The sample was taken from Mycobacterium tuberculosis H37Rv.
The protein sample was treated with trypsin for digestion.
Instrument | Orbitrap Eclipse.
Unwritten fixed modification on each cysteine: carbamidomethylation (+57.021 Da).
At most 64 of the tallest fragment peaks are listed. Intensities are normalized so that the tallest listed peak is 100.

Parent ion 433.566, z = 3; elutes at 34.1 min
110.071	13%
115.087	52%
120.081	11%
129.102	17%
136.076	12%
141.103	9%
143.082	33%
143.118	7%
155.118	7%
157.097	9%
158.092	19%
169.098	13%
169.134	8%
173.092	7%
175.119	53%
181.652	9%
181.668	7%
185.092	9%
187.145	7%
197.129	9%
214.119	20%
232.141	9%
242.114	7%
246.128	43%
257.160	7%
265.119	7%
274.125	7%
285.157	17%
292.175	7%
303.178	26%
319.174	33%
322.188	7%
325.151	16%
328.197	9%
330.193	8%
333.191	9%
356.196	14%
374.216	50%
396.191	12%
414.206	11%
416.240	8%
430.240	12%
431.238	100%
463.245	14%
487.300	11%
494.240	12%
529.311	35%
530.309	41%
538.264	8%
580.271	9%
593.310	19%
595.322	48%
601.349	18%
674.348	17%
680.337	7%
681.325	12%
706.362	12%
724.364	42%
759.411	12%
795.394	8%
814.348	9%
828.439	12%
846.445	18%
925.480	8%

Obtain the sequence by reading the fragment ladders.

From precursor m/z 433.566 and charge 3+, the neutral mass comes to 1297.676 Da.

y-ion ladder, read starting at the C-terminus, from H2O plus a proton (19.018):
y1 175.119: +156.101 = R
y? 303.178: +128.059 = a gap that fits Q, or A + G (order open)
y? 374.216: +71.038 = A
y? 431.238: +57.022 = G
y? 530.309: +99.071 = V
y? 601.349: +71.040 = A
y? 759.411: +158.062 = a gap that fits A + S, or G + T (order open)
y? 846.445: +87.034 = S
Interval from the last y ion to the full peptide (MH+): 452.24 = a gap that this step does not resolve

b series (read from the N-terminus; start 1.007, a proton):
b2 143.082: +142.075 = maybe A + A
b3 214.119: +71.037 = A
b4 285.157: +71.038 = A
b5 356.196: +71.039 = A
b? 925.480: +569.284 = a gap that this step does not resolve

From b 356.196, y 846.445 and the neutral mass: 97.05 = P

From these steps alone: (142.075 Da)AAAPS(158.062 Da)AVGA(128.059 Da)R.

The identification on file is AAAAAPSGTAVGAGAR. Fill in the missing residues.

142.075 = AA (calculated 142.074)
158.062 = GT (calculated 158.069)
128.059 = GA (calculated 128.059)
The whole peptide comes to 1297.674 Da, against 1297.676 measured.

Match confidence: secure, 99%
Annotation:
y1: 175.119
y3: 303.178
y4: 374.216
y5: 431.238
y6: 530.309
y7: 601.349
y9: 759.411
y10: 846.445
b2: 143.082
b3: 214.119
b4: 285.157
b5: 356.196
b12: 925.480
y1-17: 158.092
y5-17: 414.206
y10-18: 828.439
y11-18^2: 463.245
b9-18: 680.337
a2: 115.087
a4: 257.160
a5: 328.197
internal-VG-28: 129.102
internal-AP-28: 141.103
internal-VG: 157.097
internal-AP: 169.098
internal-TA: 173.092
internal-PS: 185.092
internal-PSG: 242.114